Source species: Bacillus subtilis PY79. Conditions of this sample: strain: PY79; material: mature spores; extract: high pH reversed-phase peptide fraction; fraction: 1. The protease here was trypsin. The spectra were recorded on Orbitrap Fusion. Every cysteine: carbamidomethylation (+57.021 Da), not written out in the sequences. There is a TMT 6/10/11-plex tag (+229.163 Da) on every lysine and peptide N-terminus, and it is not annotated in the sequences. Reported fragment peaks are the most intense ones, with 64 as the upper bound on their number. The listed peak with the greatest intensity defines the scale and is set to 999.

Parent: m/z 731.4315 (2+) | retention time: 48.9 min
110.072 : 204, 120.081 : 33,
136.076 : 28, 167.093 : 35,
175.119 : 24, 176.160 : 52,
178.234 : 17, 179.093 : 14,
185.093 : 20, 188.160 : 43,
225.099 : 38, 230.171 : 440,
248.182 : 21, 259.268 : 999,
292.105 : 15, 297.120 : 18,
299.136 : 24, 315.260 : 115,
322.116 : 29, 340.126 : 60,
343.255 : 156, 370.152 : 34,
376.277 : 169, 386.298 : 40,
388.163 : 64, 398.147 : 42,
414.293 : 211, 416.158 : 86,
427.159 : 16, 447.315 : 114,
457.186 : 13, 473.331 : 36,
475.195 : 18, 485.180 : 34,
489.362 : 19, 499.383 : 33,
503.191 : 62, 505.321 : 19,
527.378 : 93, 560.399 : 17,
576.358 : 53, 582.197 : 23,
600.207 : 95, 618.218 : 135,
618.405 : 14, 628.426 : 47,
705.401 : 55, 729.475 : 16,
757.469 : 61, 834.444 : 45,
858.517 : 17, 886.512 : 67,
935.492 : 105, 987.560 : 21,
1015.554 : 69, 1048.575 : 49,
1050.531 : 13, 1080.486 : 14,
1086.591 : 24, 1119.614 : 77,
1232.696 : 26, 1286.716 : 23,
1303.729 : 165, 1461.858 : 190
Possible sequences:
  LAITEEEAK (almost certain)
Modified residues: only the fixed ones; Theoretical neutral mass: 1460.8492 Da; Intensity explained: 46%; Source protein: Glutamyl-tRNA(Gln) amidotransferase subunit C (gatC, O06492); Residues: 18-26; Protein's organism: Bacillus subtilis
Explained peaks: 230.17 is whole tag, 315.26 is a1+, 343.26 is b1+, 376.28 is y1+, 386.30 is a2+, 414.29 is b2+, 447.32 is y2+, 499.38 is a3+, 527.38 is b3+, 576.36 is y3+, 628.43 is b4+, 705.40 is y4+, 729.48 is a5+, 757.47 is b5+, 834.44 is y5+, 858.52 is a6+, 886.51 is b6+, 935.49 is y6+, 987.56 is a7+, 1015.55 is b7+, 1048.58 is y7+, 1086.59 is b8+, 1119.61 is y8+, 1461.86 is prec+